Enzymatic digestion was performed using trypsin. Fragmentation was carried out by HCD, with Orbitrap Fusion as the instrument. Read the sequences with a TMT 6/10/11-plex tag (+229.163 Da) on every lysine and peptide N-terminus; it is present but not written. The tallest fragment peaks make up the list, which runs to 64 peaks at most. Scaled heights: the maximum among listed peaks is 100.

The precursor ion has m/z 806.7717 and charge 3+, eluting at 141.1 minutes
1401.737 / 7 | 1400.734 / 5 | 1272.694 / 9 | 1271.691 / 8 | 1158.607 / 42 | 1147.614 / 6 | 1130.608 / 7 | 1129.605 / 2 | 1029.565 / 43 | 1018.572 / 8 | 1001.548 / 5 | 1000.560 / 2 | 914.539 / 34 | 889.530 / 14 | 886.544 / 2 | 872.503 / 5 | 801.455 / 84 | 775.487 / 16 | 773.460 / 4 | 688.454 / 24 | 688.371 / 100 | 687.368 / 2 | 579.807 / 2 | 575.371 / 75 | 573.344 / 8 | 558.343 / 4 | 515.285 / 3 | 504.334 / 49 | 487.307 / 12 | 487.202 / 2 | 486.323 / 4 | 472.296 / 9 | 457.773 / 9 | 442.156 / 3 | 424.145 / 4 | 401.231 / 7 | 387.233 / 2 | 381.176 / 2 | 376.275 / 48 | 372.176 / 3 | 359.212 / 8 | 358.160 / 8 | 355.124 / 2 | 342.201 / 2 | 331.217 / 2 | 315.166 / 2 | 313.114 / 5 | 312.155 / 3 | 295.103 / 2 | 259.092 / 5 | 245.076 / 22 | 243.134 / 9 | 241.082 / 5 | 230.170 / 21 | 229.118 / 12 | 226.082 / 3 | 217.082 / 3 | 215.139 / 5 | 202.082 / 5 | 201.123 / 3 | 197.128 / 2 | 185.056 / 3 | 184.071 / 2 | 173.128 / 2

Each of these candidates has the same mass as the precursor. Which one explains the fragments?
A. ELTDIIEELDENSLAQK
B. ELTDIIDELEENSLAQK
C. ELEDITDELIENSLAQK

The answer is B.

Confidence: 99%
Fragment annotation: 376.275 y(1); 504.334 y(2); 575.371 y(3); 688.454 y(4); 775.487 y(5); 889.530 y(6); 1018.572 y(7); 1147.614 y(8); 687.368 y(16)^3+; 359.212 b(1); 472.296 b(2); 573.344 b(3); 688.371 b(4); 801.455 b(5); 914.539 b(6); 1029.565 b(7); 1158.607 b(8); 1271.691 b(9); 1400.734 b(10); 486.323 y(2)-H2O; 487.307 y(2)-NH3; 558.343 y(3)-NH3; 872.503 y(6)-NH3; 1000.560 y(7)-H2O; 1001.548 y(7)-NH3; 1129.605 y(8)-H2O; 331.217 a(1); 773.460 a(5); 886.544 a(6); 1130.608 a(8); 173.128 internal-SL-CO; 184.071 internal-NS-H2O; 197.128 internal-LT-H2O; 201.123 internal-SL; 202.082 internal-NS; 215.139 internal-LT; 217.082 internal-TD; 229.118 internal-DI; 241.082 internal-EE-H2O; 243.134 internal-EL; 245.076 internal-DE; 259.092 internal-EE; 315.166 internal-NSL; 342.201 internal-DII; 358.160 internal-IDE; 372.176 internal-ELE; 487.202 internal-DELE; 230.170 cleaved tag; 1272.694 b(9) iso1; 1401.737 b(10) iso1